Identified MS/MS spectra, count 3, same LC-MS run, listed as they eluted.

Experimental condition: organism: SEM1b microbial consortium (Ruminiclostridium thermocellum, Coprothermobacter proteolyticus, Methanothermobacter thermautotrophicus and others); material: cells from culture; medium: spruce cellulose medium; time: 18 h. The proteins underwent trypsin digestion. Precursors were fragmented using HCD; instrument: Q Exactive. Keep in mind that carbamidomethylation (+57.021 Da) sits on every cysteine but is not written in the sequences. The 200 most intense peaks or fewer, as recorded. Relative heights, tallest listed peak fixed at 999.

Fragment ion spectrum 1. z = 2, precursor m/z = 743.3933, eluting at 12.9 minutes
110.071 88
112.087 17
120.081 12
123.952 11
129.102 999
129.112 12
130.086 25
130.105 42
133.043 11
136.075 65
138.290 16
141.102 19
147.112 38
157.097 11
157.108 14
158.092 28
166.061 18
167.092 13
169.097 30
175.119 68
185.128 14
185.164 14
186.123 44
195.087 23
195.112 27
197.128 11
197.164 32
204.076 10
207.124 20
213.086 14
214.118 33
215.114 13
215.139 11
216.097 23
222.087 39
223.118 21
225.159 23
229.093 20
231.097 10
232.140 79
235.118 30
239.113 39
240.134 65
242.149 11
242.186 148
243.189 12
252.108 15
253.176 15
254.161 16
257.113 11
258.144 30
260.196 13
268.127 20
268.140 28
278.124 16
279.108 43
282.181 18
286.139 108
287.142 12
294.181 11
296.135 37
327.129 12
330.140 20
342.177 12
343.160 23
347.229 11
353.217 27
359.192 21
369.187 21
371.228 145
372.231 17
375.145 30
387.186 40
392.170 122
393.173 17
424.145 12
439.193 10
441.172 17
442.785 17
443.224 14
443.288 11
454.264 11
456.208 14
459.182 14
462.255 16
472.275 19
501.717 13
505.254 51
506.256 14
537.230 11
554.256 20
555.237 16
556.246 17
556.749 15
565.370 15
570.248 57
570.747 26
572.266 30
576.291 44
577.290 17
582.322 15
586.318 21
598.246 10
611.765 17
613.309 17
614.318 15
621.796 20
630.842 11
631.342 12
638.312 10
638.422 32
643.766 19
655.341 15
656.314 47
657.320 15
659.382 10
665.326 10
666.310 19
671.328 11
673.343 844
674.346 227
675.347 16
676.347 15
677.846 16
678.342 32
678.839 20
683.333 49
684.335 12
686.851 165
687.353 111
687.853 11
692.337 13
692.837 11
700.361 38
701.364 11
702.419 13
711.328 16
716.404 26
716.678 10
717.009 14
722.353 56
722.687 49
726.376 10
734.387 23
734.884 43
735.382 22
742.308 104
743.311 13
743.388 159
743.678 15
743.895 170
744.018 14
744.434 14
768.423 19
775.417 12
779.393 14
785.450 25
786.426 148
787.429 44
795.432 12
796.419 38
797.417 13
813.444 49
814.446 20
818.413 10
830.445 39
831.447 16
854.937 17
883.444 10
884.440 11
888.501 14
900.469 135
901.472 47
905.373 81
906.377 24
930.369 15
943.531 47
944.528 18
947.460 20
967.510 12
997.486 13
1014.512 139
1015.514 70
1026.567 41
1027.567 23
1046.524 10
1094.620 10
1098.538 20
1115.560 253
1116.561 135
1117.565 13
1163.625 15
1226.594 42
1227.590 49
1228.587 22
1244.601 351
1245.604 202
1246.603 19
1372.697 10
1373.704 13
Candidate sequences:
1. IKETNNLPAICGR - 99%
What each peak is:
* 112.087 = immonium R-NH3
* 129.112 = immonium R
* 133.043 = immonium C(cam)
* 141.102 = int. PA-CO
* 157.108 = y1-H2O
* 158.092 = y1-NH3
* 169.097 = int. PA
* 175.119 = y1
* 185.128 = int. AI
* 213.086 = int. ET-H2O
* 215.114 = y2-NH3
* 216.097 = int. TN
* 225.159 = b2-NH3
* 229.093 = int. NN
* 231.097 = int. ET
* 232.140 = y2
* 240.134 = int. KE-H2O
* 242.186 = b2
* 243.189 = b2+i
* 258.144 = int. KE
* 282.181 = int. LPA
* 330.140 = int. TNN
* 342.177 = int. NNL
* 353.217 = b3-H2O
* 359.192 = int. KET
* 371.228 = b3
* 372.231 = b3+i
* 375.145 = y3-NH3
* 392.170 = y3
* 393.173 = y3+i
* 443.224 = int. TNNL
* 454.264 = b4-H2O
* 459.182 = int. ETNN
* 472.275 = b4
* 505.254 = y4
* 506.256 = y4+i
* 576.291 = y5
* 577.290 = y5+i
* 586.318 = b5
* 656.314 = y6-NH3
* 657.320 = y6-NH3+i
* 673.343 = y6
* 674.346 = y6+i
* 675.347 = y6+2i
* 677.846 = y12-H2O^2
* 678.342 = y12-NH3^2
* 678.839 = y12-NH3^2+i
* 683.333 = b6-NH3
* 684.335 = b6-NH3+i
* 686.851 = y12^2
* 687.353 = y12^2+i
* 687.853 = y12^2+2i
* 700.361 = b6
* 701.364 = b6+i
* 734.387 = precursor-H2O^2
* 734.884 = precursor-NH3^2
* 735.382 = precursor-NH3^2+i
* 785.450 = a7
* 786.426 = y7
* 787.429 = y7+i
* 795.432 = b7-H2O
* 796.419 = b7-NH3
* 797.417 = b7-NH3+i
* 813.444 = b7
* 814.446 = b7+i
* 883.444 = y8-NH3
* 884.440 = y8-NH3+i
* 900.469 = y8
* 901.472 = y8+i
* 997.486 = y9-NH3
* 1014.512 = y9
* 1015.514 = y9+i
* 1094.620 = b10
* 1098.538 = y10-NH3
* 1115.560 = y10
* 1116.561 = y10+i
* 1117.565 = y10+2i
* 1226.594 = y11-H2O
* 1227.590 = y11-H2O+i
* 1228.587 = y11-H2O+2i
* 1244.601 = y11
* 1245.604 = y11+i
* 1246.603 = y11+2i
* 1372.697 = y12
* 1373.704 = y12+i

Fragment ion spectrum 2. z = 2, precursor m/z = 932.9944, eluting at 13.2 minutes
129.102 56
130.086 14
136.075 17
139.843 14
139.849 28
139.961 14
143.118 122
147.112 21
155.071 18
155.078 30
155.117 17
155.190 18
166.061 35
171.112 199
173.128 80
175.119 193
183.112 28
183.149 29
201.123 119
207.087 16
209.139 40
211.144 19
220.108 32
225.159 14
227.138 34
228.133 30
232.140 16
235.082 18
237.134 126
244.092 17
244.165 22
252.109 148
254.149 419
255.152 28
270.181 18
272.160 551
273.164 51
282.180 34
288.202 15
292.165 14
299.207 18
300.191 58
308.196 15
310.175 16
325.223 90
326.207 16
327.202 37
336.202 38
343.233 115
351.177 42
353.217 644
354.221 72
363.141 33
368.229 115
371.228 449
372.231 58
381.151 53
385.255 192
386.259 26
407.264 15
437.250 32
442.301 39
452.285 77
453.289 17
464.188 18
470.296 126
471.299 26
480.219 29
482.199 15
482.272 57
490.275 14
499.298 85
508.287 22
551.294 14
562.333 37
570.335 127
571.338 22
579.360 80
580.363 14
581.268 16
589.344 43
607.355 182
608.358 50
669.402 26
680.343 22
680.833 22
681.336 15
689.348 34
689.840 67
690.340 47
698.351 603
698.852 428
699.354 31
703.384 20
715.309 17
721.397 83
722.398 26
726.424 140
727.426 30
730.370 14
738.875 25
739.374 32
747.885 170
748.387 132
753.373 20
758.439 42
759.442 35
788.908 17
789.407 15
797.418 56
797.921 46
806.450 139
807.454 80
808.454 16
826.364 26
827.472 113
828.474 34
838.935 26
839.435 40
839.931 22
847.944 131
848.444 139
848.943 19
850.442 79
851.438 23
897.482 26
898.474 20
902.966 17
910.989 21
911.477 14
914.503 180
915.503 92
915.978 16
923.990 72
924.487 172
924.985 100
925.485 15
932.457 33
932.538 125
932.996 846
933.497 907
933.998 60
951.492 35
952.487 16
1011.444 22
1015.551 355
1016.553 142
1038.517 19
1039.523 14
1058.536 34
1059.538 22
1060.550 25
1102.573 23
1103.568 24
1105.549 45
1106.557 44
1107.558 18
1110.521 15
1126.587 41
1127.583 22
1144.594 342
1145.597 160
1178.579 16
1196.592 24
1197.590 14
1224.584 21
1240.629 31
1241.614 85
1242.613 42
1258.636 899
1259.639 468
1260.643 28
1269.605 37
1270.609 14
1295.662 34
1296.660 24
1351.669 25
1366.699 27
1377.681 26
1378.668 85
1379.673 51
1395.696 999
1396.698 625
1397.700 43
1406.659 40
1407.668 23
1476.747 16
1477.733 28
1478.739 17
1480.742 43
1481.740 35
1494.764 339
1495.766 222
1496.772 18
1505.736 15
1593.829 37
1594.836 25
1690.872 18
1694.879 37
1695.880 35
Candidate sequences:
1. AVTVVHNETSTGVANPIR - 99%
What each peak is:
* 143.118 = a2
* 171.112 = b2
* 173.128 = int. VT-CO
* 175.119 = y1
* 183.112 = int. VT-H2O
* 183.149 = int. PI-CO
* 201.123 = int. VT
* 209.139 = int. VH-CO
* 211.144 = int. PI
* 228.133 = int. GVA
* 237.134 = int. VH
* 244.092 = int. NE
* 244.165 = a3
* 252.109 = int. HN
* 254.149 = b3-H2O
* 255.152 = b3-H2O+i
* 272.160 = b3
* 273.164 = b3+i
* 282.180 = int. VTV-H2O
* 288.202 = y2
* 300.191 = int. VTV
* 336.202 = int. VVH
* 343.233 = a4
* 351.177 = int. VHN
* 353.217 = b4-H2O
* 354.221 = b4-H2O+i
* 363.141 = int. HNE-H2O
* 368.229 = y3-NH3
* 371.228 = b4
* 372.231 = b4+i
* 381.151 = int. HNE
* 385.255 = y3
* 386.259 = y3+i
* 437.250 = int. TVVH
* 442.301 = a5
* 452.285 = b5-H2O
* 453.289 = b5-H2O+i
* 470.296 = b5
* 471.299 = b5+i
* 480.219 = int. VHNE
* 482.199 = int. HNET
* 482.272 = y4-NH3
* 499.298 = y4
* 570.335 = y5
* 571.338 = y5+i
* 579.360 = a6
* 580.363 = a6+i
* 589.344 = b6-H2O
* 607.355 = b6
* 608.358 = b6+i
* 669.402 = y6
* 689.348 = y13-H2O^2
* 689.840 = y13-NH3^2
* 690.340 = y13-NH3^2+i
* 698.351 = y13^2
* 698.852 = y13^2+i
* 699.354 = y13^2+2i
* 703.384 = b7-H2O
* 721.397 = b7
* 722.398 = b7+i
* 726.424 = y7
* 727.426 = y7+i
* 738.875 = y14-H2O^2
* 739.374 = y14-NH3^2
* 747.885 = y14^2
* 748.387 = y14^2+i
* 788.908 = y15-NH3^2
* 789.407 = y15-NH3^2+i
* 797.418 = y15^2
* 797.921 = y15^2+i
* 827.472 = y8
* 828.474 = y8+i
* 838.935 = y16-H2O^2
* 839.435 = y16-NH3^2
* 839.931 = y16-NH3^2+i
* 847.944 = y16^2
* 848.444 = y16^2+i
* 848.943 = y16^2+2i
* 850.442 = b8
* 851.438 = b8+i
* 897.482 = y17^2
* 914.503 = y9
* 915.503 = y9+i
* 923.990 = precursor-H2O^2
* 924.487 = precursor-NH3^2
* 924.985 = precursor-NH3^2+i
* 925.485 = precursor-NH3^2+2i
* 932.996 = precursor^2
* 933.497 = precursor^2+i
* 933.998 = precursor^2+2i
* 951.492 = b9
* 952.487 = b9+i
* 1015.551 = y10
* 1016.553 = y10+i
* 1038.517 = b10
* 1039.523 = b10+i
* 1126.587 = y11-H2O
* 1127.583 = y11-H2O+i
* 1144.594 = y11
* 1145.597 = y11+i
* 1178.579 = b12-H2O
* 1196.592 = b12
* 1197.590 = b12+i
* 1240.629 = y12-H2O
* 1241.614 = y12-NH3
* 1242.613 = y12-NH3+i
* 1258.636 = y12
* 1259.639 = y12+i
* 1260.643 = y12+2i
* 1295.662 = b13
* 1296.660 = b13+i
* 1366.699 = b14
* 1377.681 = y13-H2O
* 1378.668 = y13-NH3
* 1379.673 = y13-NH3+i
* 1395.696 = y13
* 1396.698 = y13+i
* 1397.700 = y13+2i
* 1476.747 = y14-H2O
* 1477.733 = y14-NH3
* 1478.739 = y14-NH3+i
* 1480.742 = b15
* 1481.740 = b15+i
* 1494.764 = y14
* 1495.766 = y14+i
* 1496.772 = y14+2i
* 1593.829 = y15
* 1594.836 = y15+i
* 1690.872 = b17
* 1694.879 = y16
* 1695.880 = y16+i

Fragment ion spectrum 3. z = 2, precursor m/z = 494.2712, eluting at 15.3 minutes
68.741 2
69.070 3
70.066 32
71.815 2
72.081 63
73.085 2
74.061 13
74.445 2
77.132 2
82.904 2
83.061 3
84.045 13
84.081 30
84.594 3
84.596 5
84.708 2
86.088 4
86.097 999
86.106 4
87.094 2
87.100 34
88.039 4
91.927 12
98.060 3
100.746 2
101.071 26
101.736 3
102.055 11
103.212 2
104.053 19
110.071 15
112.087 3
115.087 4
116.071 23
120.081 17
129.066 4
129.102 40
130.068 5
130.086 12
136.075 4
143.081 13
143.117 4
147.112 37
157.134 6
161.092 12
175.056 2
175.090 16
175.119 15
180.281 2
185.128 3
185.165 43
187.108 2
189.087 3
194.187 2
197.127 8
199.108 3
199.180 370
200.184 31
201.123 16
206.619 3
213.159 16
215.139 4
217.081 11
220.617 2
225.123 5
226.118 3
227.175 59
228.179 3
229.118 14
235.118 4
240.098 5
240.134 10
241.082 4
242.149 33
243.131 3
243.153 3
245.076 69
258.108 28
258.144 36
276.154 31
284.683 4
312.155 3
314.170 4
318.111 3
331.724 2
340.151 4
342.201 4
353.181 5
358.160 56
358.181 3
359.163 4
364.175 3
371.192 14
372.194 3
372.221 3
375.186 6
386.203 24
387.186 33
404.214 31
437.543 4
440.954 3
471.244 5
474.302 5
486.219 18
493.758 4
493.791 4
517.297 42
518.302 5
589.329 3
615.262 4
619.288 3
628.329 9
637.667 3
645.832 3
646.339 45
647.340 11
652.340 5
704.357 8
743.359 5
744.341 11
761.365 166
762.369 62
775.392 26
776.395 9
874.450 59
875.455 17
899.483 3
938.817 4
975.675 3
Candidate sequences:
1. LLDELQEK - 99%
What each peak is:
* 84.045 = immonium E-H2O
* 84.081 = immonium K-NH3
* 86.097 = immonium L/I
* 87.100 = immonium L/I+i
* 88.039 = immonium D
* 101.071 = immonium Q
* 102.055 = immonium E
* 129.102 = y1-H2O
* 130.086 = y1-NH3
* 147.112 = y1
* 199.180 = a2
* 200.184 = a2+i
* 201.123 = int. LD-CO
* 217.081 = int. DE-CO
* 227.175 = b2
* 228.179 = b2+i
* 229.118 = int. LD
* 240.098 = int. QE-H2O
* 242.149 = int. LQ
* 243.153 = int. LQ+i
* 245.076 = int. DE
* 258.108 = int. QE
* 258.144 = y2-H2O
* 276.154 = y2
* 340.151 = int. LDE-H2O
* 342.201 = b3
* 353.181 = int. ELQ-H2O
* 358.160 = int. LDE
* 359.163 = int. LDE+i
* 371.192 = int. ELQ
* 372.194 = int. ELQ+i
* 386.203 = y3-H2O
* 387.186 = y3-NH3
* 404.214 = y3
* 471.244 = b4
* 486.219 = int. DELQ
* 517.297 = y4
* 518.302 = y4+i
* 628.329 = y5-H2O
* 646.339 = y5
* 647.340 = y5+i
* 743.359 = y6-H2O
* 744.341 = y6-NH3
* 761.365 = y6
* 762.369 = y6+i
* 874.450 = y7
* 875.455 = y7+i